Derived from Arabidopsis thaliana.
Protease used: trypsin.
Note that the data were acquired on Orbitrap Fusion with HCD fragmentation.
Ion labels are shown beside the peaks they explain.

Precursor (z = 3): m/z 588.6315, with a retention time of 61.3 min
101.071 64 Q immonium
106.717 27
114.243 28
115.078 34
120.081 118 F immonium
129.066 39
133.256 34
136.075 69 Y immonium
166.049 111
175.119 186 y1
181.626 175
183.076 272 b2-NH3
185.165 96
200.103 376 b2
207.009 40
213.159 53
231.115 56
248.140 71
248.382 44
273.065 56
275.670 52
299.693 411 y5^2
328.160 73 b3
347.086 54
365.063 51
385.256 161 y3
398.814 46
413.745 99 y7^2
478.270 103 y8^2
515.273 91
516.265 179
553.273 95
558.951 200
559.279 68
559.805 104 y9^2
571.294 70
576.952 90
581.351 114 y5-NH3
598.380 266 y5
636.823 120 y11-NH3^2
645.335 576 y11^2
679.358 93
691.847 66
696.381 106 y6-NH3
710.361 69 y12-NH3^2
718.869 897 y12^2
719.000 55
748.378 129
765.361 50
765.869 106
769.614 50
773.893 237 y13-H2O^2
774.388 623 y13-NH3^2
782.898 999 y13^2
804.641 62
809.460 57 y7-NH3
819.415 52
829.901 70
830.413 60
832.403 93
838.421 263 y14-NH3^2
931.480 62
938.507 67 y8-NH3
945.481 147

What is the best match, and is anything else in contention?
AQQFNGYELDGRPLR (very high)